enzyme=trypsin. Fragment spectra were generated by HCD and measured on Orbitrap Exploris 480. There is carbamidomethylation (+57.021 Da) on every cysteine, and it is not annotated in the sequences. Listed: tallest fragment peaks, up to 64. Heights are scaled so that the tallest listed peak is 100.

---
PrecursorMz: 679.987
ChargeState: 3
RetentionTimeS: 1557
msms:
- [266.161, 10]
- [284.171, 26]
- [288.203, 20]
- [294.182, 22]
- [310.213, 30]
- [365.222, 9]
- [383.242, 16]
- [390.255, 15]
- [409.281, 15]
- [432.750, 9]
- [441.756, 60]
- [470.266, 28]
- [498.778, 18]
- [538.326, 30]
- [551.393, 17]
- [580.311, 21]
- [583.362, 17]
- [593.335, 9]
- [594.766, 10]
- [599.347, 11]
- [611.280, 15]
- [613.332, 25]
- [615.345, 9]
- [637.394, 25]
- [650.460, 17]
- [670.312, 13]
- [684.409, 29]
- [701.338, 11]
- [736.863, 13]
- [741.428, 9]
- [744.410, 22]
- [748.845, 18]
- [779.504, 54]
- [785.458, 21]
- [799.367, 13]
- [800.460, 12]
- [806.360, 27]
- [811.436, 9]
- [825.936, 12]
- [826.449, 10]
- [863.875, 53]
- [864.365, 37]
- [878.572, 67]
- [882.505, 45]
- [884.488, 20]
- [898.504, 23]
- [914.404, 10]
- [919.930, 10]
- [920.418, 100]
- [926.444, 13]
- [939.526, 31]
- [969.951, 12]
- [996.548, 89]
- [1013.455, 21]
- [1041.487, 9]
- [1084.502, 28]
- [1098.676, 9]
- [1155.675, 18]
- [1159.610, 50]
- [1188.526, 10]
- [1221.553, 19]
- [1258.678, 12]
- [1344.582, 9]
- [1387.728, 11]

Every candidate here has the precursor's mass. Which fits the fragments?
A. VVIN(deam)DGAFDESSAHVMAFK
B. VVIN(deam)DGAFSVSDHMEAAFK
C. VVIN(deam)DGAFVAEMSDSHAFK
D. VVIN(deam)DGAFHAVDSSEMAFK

Candidate D: VVIN(deam)DGAFHAVDSSEMAFK.

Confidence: good
Ions assigned: 294.182 y2 | 365.222 y3 | 799.367 y7 | 914.404 y8 | 1013.455 y9 | 1084.502 y10 | 1221.553 y11 | 611.280 y11(2+) | 748.845 y14(2+) | 806.360 y15(2+) | 863.875 y16(2+) | 920.418 y17(2+) | 969.951 y18(2+)